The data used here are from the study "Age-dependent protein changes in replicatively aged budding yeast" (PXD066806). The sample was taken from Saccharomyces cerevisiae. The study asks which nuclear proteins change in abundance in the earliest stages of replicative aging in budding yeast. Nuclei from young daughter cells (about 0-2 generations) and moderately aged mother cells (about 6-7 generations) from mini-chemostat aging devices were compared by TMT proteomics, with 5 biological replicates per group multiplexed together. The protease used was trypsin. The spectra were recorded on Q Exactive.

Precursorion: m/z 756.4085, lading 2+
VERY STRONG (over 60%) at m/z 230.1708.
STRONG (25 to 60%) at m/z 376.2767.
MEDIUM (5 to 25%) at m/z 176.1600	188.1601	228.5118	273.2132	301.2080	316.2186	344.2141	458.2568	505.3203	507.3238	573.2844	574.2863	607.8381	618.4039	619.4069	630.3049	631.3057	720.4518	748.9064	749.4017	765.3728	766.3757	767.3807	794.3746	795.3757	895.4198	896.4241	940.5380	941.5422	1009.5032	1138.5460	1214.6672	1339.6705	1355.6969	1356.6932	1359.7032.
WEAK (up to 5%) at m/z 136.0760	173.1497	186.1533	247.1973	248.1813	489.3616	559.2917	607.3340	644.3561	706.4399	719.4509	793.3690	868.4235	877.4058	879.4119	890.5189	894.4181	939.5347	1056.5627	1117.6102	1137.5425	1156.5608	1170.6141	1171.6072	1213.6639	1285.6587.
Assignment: (tmt)-NNDGYTIEK(tmt)
Match probability: 99%
Mass error: -0.6 ppm | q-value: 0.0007 | Precursor neutral mass: 1510.802 Da | Specificity: one end was not made by the enzyme
Peak annotations:
136.0760 → imm(Y)
230.1708 → whole tag
316.2186 → a1
344.2141 → b1
376.2767 → y1
458.2568 → b2
505.3203 → y2
573.2844 → b3
618.4039 → y3
630.3049 → b4
719.4509 → y4
765.3728 → a5
793.3690 → b5
894.4181 → b6
939.5347 → y6